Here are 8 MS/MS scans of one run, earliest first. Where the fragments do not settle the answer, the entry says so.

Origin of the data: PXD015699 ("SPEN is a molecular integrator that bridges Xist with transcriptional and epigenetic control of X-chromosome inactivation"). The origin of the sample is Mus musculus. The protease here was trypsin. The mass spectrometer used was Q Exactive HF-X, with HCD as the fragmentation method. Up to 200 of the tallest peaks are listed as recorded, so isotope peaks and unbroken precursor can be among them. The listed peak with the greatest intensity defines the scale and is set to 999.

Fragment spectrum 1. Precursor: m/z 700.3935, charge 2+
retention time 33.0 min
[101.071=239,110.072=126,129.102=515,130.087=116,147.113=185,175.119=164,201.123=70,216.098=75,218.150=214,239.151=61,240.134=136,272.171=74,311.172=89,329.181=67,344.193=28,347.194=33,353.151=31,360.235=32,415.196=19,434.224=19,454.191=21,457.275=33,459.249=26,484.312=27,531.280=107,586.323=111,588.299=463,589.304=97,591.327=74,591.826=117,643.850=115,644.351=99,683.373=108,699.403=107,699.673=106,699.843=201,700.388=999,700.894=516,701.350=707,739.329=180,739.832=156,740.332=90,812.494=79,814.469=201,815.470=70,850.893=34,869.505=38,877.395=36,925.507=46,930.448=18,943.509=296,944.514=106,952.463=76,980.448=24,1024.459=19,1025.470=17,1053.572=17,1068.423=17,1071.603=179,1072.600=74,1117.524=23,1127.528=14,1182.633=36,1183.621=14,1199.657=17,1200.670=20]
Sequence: LSQKELLGPSEAK
Reliability: high
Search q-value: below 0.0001
Observed mass: 1398.772 Da
Fragment assignments:
ion	m/z
imm. Q	101.071
y1-18	129.102
y1-17	130.087
y1	147.113
b2	201.123
int. SQ	216.098
y2	218.150
b3-18	311.172
b3	329.181
int. SQK	344.193
y3	347.194
y4	434.224
b4	457.275
int. KELL	484.312
y5	531.280
b5	586.323
y6	588.299
y6+i	589.304
y11-18(2+)	591.327
b11(2+)	591.826
y12(2+)	643.850
y12(2+)+i	644.351
y7-18	683.373
precursor(2+)	700.388
precursor(2+)+i	700.894
b7	812.494
y8	814.469
y8+i	815.470
b8	869.505
y9-18	925.507
y9	943.509
y9+i	944.514
y10	1071.603
y10+i	1072.600
b11	1182.633
y11	1199.657
y11+i	1200.670

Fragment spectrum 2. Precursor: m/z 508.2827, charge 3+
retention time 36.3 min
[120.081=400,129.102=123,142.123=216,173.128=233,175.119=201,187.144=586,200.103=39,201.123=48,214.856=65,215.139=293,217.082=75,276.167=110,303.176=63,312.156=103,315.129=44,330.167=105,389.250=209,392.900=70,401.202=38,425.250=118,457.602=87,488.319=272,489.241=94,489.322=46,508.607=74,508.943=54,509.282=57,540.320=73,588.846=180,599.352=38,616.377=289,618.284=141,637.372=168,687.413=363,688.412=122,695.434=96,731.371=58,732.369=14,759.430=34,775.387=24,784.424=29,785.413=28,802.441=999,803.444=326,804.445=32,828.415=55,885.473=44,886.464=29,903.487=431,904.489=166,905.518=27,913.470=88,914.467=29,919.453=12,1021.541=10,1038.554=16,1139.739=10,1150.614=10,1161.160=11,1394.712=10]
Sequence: SIQRPLPLEGEQR
Reliability: fairly high
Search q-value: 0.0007
Observed mass: 1521.826 Da
Fragment assignments:
ion	m/z
a2	173.128
y1	175.119
b2	201.123
y2	303.176
b3-17	312.156
y4	489.241
y5	618.284
y6	731.371
y6+i	732.369
y7	828.415
y9-17	1021.541
y9	1038.554

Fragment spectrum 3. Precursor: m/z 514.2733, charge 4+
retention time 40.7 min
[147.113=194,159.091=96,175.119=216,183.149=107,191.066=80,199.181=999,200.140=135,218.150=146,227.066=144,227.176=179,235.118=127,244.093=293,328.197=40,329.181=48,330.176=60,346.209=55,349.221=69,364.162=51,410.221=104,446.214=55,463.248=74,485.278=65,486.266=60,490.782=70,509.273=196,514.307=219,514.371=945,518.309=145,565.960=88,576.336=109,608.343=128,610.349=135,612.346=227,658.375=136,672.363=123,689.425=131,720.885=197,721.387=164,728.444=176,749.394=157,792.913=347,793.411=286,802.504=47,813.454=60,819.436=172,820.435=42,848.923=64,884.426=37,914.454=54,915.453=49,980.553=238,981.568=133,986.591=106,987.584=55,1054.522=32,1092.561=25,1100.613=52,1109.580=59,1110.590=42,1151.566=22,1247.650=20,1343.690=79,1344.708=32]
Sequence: LIDQSGPPHEPKFVYQAK
Reliability: high
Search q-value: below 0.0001
Observed mass: 2053.064 Da
Fragment assignments:
ion	m/z
y1	147.113
a2	199.181
y2-18	200.140
y2	218.150
b2	227.176
int. PH	235.118
int. DQ	244.093
y3-18	328.197
y3-17	329.181
y3	346.209
int. PHE	364.162
y8(2+)	490.782
y4	509.273
y5	608.343
y11(2+)	672.363
y12(2+)	720.885
y12(2+)+i	721.387
y13(2+)	749.394
y14(2+)	792.913
y14(2+)+i	793.411
y16(2+)	914.454
y8	980.553
y9-17	1092.561
y11	1343.690

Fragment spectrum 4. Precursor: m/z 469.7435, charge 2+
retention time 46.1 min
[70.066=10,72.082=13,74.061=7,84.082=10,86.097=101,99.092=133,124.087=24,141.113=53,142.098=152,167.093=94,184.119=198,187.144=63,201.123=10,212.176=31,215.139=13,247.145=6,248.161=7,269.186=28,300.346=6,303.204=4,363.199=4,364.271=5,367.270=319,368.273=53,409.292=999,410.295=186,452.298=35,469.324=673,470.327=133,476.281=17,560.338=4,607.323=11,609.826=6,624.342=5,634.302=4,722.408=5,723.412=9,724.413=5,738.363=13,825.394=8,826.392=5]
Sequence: LSMMLSTR
Reliability: fairly high
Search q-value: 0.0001
Observed mass: 937.472 Da
Fragment assignments:
ion	m/z
imm. T	74.061
imm. L/I	86.097
b2	201.123
y3	363.199
y4	476.281
y5	607.323
y6	738.363
y7	825.394
y7+i	826.392

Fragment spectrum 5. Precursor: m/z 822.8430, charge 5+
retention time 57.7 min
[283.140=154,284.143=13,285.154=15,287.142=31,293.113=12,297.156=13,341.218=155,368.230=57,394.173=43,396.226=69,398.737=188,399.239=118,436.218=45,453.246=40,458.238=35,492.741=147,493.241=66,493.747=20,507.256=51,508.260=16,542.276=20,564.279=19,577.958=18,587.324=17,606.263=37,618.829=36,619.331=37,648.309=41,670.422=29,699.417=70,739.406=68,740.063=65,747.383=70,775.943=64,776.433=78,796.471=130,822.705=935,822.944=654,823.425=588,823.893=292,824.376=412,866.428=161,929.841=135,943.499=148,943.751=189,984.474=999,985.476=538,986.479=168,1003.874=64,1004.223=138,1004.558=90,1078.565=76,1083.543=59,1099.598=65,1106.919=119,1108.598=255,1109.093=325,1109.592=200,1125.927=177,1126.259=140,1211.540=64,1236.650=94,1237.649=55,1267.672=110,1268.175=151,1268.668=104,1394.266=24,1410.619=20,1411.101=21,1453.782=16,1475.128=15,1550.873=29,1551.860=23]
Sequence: VLQPANLGPTLTPHHPPALPSKLPAEVNHVPSGPSTPADR
Reliability: low
Observed mass: 4109.179 Da
Fragment assignments:
ion	m/z
int. PAN	283.140
int. PAN+i	284.143
int. NLG	285.154
int. QPA	297.156
b3	341.218
int. PANL	396.226
int. PANLG	453.246
y4	458.238
y10(2+)	492.741
y10(2+)+i	493.241
y10(2+)+2i	493.747
y11(2+)	542.276
int. PAEVNH	648.309
b8-17	776.433
y10	984.474
y10+i	985.476
y10+2i	986.479
y21(2+)	1078.565
y11	1083.543
y25(2+)	1267.672
y25(2+)+i	1268.175
y25(2+)+2i	1268.668

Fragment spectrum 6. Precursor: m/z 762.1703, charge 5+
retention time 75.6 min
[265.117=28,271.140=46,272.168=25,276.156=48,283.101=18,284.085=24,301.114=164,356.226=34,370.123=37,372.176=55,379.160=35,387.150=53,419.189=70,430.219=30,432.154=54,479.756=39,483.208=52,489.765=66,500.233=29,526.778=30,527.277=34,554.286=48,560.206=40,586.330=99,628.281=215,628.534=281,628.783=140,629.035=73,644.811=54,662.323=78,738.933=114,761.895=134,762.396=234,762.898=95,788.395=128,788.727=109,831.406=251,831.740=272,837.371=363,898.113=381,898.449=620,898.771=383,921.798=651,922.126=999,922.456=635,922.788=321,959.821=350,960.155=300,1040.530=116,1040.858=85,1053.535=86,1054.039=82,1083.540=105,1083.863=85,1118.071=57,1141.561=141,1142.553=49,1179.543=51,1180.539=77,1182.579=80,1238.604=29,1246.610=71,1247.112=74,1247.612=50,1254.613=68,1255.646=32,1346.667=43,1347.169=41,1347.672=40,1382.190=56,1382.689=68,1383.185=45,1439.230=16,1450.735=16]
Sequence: NADMQEELIASLEEQLKLNGEQSEEHSASAPRPR
Reliability: fairly high
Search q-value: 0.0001
Observed mass: 3805.815 Da
Fragment assignments:
ion	m/z
y2	272.168
b3-18	283.101
b3-17	284.085
b3	301.114
int. KLN	356.226
int. EEL	372.176
int. QEE	387.150
b4	432.154
y9(2+)	489.765
int. QEEL	500.233
y10(2+)	554.286
y12(2+)	662.323
y21(3+)	788.395
y21(3+)+i	788.727
y22(3+)	831.406
y22(3+)+i	831.740
y24(3+)	898.113
y24(3+)+i	898.449
y25(3+)	921.798
y25(3+)+i	922.126
y25(3+)+2i	922.456
y25(3+)+3i	922.788
y19(2+)	1053.535
y19(2+)+i	1054.039
y22(2+)	1246.610
y22(2+)+i	1247.112
y22(2+)+2i	1247.612
y24(2+)	1346.667
y24(2+)+i	1347.169
y24(2+)+2i	1347.672
y25(2+)	1382.190
y25(2+)+i	1382.689
y25(2+)+2i	1383.185

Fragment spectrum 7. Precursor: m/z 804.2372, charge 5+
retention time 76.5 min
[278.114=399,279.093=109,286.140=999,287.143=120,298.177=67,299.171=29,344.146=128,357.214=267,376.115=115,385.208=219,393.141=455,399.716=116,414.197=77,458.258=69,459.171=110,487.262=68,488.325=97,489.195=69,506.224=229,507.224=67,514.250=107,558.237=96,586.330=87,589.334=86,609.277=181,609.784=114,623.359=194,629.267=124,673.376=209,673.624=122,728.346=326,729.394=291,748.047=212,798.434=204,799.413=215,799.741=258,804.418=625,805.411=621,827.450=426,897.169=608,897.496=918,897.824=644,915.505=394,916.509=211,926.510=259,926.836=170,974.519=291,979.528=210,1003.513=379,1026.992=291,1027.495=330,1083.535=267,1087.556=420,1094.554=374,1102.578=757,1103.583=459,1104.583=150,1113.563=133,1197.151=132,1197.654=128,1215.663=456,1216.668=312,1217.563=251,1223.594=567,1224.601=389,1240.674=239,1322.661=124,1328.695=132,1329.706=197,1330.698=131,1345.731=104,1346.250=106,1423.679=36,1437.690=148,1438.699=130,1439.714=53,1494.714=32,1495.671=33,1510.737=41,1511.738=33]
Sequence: (pyro)-QAKLPHASVPSAASPLSSGLTSFTLKPDGTRVLPNFVSR
Reliability: low
Observed mass: 4016.150 Da
Fragment assignments:
ion	m/z
b8-18(2+)	399.716
b9(2+)	458.258
y10-17(2+)	586.330
y11(2+)	623.359
b7	729.394
b8-18	798.434
b8-17	799.413
y25(3+)	897.169
y25(3+)+i	897.496
y25(3+)+2i	897.824
b9	915.505
b9+i	916.509
b14	1328.695
b14+i	1329.706
b14+2i	1330.698

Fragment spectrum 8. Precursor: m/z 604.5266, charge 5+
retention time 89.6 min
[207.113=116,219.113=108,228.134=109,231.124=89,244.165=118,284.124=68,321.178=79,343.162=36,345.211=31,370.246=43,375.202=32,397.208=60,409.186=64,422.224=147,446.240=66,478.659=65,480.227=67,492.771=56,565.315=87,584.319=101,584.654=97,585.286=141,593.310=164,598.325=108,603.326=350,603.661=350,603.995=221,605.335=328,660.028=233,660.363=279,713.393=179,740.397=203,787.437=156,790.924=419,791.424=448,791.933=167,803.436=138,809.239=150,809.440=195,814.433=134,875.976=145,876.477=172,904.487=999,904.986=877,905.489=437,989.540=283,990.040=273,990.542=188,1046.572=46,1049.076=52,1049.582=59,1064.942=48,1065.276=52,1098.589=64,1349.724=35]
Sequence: FAINFFTSIGLGGLTDELREHLKNTPK
Reliability: fairly high
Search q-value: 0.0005
Observed mass: 3017.597 Da
Fragment assignments:
ion	m/z
b2	219.113
int. IN	228.134
y2	244.165
y3	345.211
int. INF	375.202
int. NFF	409.186
b4	446.240
y14(3+)	565.315
y15(3+)	584.319
y15(3+)+i	584.654
b5	593.310
y18(3+)	660.028
y18(3+)+i	660.363
y12(2+)	740.397
y13(2+)	790.924
y13(2+)+i	791.424
y22(3+)	809.440
y15(2+)	875.976
y15(2+)+i	876.477
y16(2+)	904.487
y16(2+)+i	904.986
y16(2+)+2i	905.489
y18(2+)	989.540
y18(2+)+i	990.040
y18(2+)+2i	990.542